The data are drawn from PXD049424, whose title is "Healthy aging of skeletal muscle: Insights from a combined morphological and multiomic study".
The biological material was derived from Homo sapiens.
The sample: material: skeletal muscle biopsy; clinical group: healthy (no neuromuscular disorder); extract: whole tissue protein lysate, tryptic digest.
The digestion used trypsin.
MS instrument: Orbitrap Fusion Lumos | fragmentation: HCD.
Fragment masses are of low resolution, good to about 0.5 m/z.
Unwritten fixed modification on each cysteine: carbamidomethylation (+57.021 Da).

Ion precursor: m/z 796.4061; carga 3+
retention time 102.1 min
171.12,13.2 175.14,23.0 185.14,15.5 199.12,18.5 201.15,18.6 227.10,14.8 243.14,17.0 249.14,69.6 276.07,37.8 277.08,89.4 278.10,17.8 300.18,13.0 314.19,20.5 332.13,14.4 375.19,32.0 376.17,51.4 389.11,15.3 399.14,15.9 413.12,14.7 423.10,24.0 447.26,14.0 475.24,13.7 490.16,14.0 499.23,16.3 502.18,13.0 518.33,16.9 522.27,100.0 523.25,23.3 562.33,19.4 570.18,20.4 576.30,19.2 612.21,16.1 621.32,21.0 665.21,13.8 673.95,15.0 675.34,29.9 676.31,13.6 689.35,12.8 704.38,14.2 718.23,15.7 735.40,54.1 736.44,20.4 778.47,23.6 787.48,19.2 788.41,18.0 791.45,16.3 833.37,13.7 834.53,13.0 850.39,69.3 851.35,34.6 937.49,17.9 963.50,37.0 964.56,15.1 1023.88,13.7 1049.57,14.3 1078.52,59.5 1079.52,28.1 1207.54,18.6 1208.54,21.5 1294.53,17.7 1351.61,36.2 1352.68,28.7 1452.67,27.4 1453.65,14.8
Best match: LYVVAELFTGSEDLDNVFVTR
Confidence: 99%
PTMs: none
Molecular formula: C109H167N25O35
Monoisotopic mass: 2386.2056 Da
Intensity explained: 64%
Bond coverage: 17 of 20
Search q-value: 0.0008
Species: Homo sapiens
Observed mass: 2386.196 Da
Specificity: one end was not made by the enzyme
Residues the ladder does not order: L1-Y2, A5-E6, L7-F8
Identified fragments: y1 = 175.14 | a2 = 249.14 | y2 = 276.07 | b2 = 277.08 | y3 = 375.19 | b3 = 376.17 | a4 = 447.26 | b4 = 475.24 | a5 = 518.33 | y4 = 522.27 | y4 iso1 = 523.25 | y5 = 621.32 | b6 = 675.34 | y6 = 735.40 | y6 iso1 = 736.44 | y14-H2O²⁺ = 791.45 | y7-NH3 = 833.37 | y7 = 850.39 | y7 iso1 = 851.35 | y8 = 963.50 | y8 iso1 = 964.56 | y9 = 1078.52 | y9 iso1 = 1079.52 | y10 = 1207.54 | y11 = 1294.53 | y12 = 1351.61 | y12 iso1 = 1352.68 | y13 = 1452.67 | y13 iso1 = 1453.65